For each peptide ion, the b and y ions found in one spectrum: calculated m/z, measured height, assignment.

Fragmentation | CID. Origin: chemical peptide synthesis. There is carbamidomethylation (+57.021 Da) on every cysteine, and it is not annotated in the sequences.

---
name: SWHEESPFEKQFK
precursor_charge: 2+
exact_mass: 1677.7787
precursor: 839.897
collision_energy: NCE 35
mz_array: [274.119, 294.181, 411.178, 422.240, 427.177, 462.253, 505.769, 540.220, 550.335, 570.290, 629.280, 634.812, 669.263, 679.377, 693.310, 703.341, 756.295, 766.844, 796.381, 826.446, 853.348, 923.499, 1000.416, 1010.531, 1129.458, 1139.573, 1257.553, 1268.616, 1385.612, 1405.675, 1532.680]
intensity_array: [0.01, 0.04, 0.10, 0.04, 0.01, 0.01, 0.01, 0.10, 0.11, 0.01, 0.01, 0.02, 0.16, 0.05, 0.07, 1.00, 0.16, 0.17, 0.11, 0.02, 0.01, 0.21, 0.03, 0.27, 0.14, 0.20, 0.07, 0.23, 0.03, 0.02, 0.02]
annotation: ["b(2)", "y(2)", "b(3)", "y(3)", "b(7)++", "y(7)++", "y(8)++", "b(4)", "y(4)", "y(9)++", "b(10)++", "y(10)++", "b(5)", "y(5)", "b(11)++", "y(11)++", "b(6)", "b(12)++", "y(12)++", "y(6)", "b(7)", "y(7)", "b(8)", "y(8)", "b(9)", "y(9)", "b(10)", "y(10)", "b(11)", "y(11)", "b(12)"]

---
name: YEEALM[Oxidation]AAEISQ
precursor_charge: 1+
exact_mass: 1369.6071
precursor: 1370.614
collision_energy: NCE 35
mz_array: [422.156, 476.235, 493.193, 547.272, 606.277, 618.309, 753.312, 765.345, 824.349, 878.429, 895.387, 949.466, 1024.429, 1078.509, 1137.513, 1207.551, 1224.545]
intensity_array: [0.01, 0.01, 0.01, 0.01, 0.01, 0.01, 0.04, 0.03, 0.08, 0.02, 0.18, 0.01, 0.52, 0.02, 1.00, 0.01, 0.29]
annotation: ["b(3)", "y(4)", "b(4)", "y(5)", "b(5)", "y(6)", "b(6)", "y(7)", "b(7)", "y(8)", "b(8)", "y(9)", "b(9)", "y(10)", "b(10)", "y(11)", "b(11)"]

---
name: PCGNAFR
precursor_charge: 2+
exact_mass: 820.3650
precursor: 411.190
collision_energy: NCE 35
mz_array: [175.119, 254.137, 258.091, 315.112, 322.187, 362.663, 393.224, 429.155, 500.192, 507.267, 564.289, 647.261, 724.320]
intensity_array: [0.08, 0.01, 0.25, 0.05, 0.06, 0.14, 0.18, 0.02, 0.02, 0.06, 1.00, 0.03, 0.51]
annotation: ["y(1)", "y(4)++", "b(2)", "b(3)", "y(2)", "y(6)++", "y(3)", "b(4)", "b(5)", "y(4)", "y(5)", "b(6)", "y(6)"]

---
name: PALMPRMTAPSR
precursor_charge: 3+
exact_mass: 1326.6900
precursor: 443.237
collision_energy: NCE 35
mz_array: [131.579, 169.097, 175.119, 180.106, 262.151, 266.148, 282.181, 333.691, 359.204, 399.212, 409.719, 413.222, 430.241, 458.245, 485.254, 510.274, 523.765, 531.289, 533.780, 577.296, 580.307, 615.826, 662.329, 666.376, 797.416, 898.464, 915.483, 969.501]
intensity_array: [0.01, 0.09, 0.02, 0.01, 0.01, 0.01, 0.04, 0.03, 0.02, 0.03, 0.06, 0.04, 0.02, 0.25, 0.01, 0.01, 0.19, 0.01, 0.03, 0.01, 1.00, 0.38, 0.01, 0.01, 0.01, 0.01, 0.01, 0.01]
annotation: ["y(2)++", "b(2)", "y(1)", "y(3)++", "y(2)", "y(5)++", "b(3)", "b(6)++", "y(3)", "b(7)++", "y(7)++", "b(4)", "y(4)", "y(8)++", "b(9)++", "b(5)", "y(9)++", "y(5)", "b(10)++", "b(11)++", "y(10)++", "y(11)++", "y(6)", "b(6)", "b(7)", "b(8)", "y(8)", "b(9)"]